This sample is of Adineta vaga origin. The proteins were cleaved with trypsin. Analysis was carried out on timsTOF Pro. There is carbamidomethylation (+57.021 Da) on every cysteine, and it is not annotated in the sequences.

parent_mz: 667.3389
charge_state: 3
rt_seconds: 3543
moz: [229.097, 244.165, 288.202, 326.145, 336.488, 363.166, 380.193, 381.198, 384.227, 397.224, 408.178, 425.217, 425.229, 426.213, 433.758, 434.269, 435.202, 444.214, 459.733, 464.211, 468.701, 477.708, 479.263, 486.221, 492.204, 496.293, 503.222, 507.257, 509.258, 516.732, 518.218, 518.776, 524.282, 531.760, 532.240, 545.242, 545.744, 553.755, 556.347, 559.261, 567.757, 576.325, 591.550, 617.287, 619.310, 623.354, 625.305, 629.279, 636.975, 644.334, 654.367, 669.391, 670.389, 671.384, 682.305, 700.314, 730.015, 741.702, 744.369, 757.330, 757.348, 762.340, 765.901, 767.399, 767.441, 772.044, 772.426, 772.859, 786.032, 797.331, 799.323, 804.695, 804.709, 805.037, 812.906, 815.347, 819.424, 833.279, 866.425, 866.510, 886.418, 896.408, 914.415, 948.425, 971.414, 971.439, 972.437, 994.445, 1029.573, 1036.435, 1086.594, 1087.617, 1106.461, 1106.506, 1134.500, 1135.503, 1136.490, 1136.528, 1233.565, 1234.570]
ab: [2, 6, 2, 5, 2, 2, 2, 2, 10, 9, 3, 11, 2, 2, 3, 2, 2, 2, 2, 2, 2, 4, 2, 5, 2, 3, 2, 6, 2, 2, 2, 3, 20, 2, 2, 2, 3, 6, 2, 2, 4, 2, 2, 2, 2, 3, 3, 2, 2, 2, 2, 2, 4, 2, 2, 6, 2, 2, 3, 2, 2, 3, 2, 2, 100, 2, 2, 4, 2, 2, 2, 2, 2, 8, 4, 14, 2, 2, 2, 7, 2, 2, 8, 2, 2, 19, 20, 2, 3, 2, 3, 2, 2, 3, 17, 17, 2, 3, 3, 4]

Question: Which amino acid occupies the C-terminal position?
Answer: K, that is, lysine.

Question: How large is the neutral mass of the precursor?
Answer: 1998.995 Da, where the mass equals 3 times (m/z − 1.00728).

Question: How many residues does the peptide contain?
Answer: It contains 17 residues.

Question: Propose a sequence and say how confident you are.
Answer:
#1 WHQTFDVGYVPNNVVPK [98%]

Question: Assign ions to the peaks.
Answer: 244.165 = y2, 556.347 = y5, 670.389 = y6, 767.441 = y7, 384.227 = y7++, 866.510 = y8, 433.758 = y8++, 1029.573 = y9, 1086.594 = y10, 700.314 = b5, 815.347 = b6, 408.178 = b6++, 914.415 = b7, 971.439 = b8, 486.221 = b8++, 1134.500 = b9, 567.757 = b9++, 1233.565 = b10, 617.287 = b10++, 765.901 = y14-H2O++, 682.305 = b5-H2O, 797.331 = b6-H2O, 896.408 = b7-H2O, 477.708 = b8-NH3++, 886.418 = a7, 1106.506 = a9, 326.145 = PNN internal, 425.217 = VPNN internal, 524.282 = PNNVV internal, 972.437 = b8 M+1, 1135.503 = b9 M+1, 1234.570 = b10 M+1

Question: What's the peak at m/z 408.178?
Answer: That peak, m/z 408.178, is b6++: the first 6 residues (WHQTFD), charge 2+.

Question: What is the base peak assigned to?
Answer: That's y7 at m/z 767.441, in other words the last 7 residues (PNNVVPK), charge 1+.

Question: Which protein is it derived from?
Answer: Sialate O-acetylesterase domain-containing protein (EDS130_LOCUS18869, A0A814MG11, Adineta ricciae), residues 345 to 361; number of other genes with the same peptide: 7.

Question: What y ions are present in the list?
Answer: y2, y5, y6, y7, y8, y9 and y10.